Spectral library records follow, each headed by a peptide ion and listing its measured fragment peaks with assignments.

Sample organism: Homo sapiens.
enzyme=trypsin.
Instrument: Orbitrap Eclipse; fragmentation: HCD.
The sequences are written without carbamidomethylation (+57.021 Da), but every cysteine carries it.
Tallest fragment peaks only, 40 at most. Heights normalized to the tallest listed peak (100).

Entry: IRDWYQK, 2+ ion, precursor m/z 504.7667
129.101|87.3% [y1-H2O]
130.064|8.9%
130.085|38.2% [y1-NH3]
136.074|44.9% [imm. Y]
147.112|49.7% [y1]
178.052|15.3%
181.551|12.3%
210.024|26.3%
240.133|19.3%
248.106|9.3%
253.165|17.2% [b2-NH3]
257.160|18.1% [y2-H2O]
258.145|32.7% [y2-NH3]
270.191|10.7% [b2]
272.156|7.5%
275.172|9.9% [y2]
294.086|10.7%
299.062|11.1%
300.061|13.5%
301.060|9.0%
313.231|7.2%
329.063|9.8%
353.687|37.8%
368.192|12.7% [b3-NH3]
385.219|53.7% [b3]
389.126|9.5%
459.267|9.6%
486.218|8.0%
496.254|51.1% [prec-NH3++]
543.305|18.6% [a4]
554.269|8.0% [b4-NH3]
571.298|51.3% [b4]
624.319|12.4% [y4]
706.366|71.3% [a5]
734.363|100.0% [b5]
751.385|23.7%
834.428|28.1% [a6]
835.418|24.3%
862.420|77.1% [b6]
880.441|18.3%
ID confidence: 99%

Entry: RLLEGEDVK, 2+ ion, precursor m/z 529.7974
129.102|40.6% [y1-H2O]
130.086|21.7% [y1-NH3]
147.113|37.3% [y1]
175.119|6.7%
181.557|6.8%
201.087|4.9%
209.092|4.9%
210.026|5.0%
212.023|5.0%
229.103|5.8%
240.138|4.3%
246.182|40.2% [y2]
301.104|11.6%
324.124|5.2%
486.243|4.5%
511.093|11.3%
512.132|4.8%
512.319|7.4% [b4]
521.290|6.5% [prec-NH3++]
521.767|4.4%
523.265|12.1%
523.594|5.0%
605.810|5.3%
620.321|4.1%
625.301|4.5%
670.372|5.3%
680.338|6.7%
691.366|5.3%
694.844|5.5%
698.385|11.0% [b6]
728.376|4.2%
728.876|15.0%
738.381|4.5%
741.425|11.7%
742.419|4.9%
796.390|9.6% [b7-NH3]
804.396|5.8%
813.413|100.0% [b7]
815.435|5.3%
912.488|13.8% [b8]
ID confidence: 99%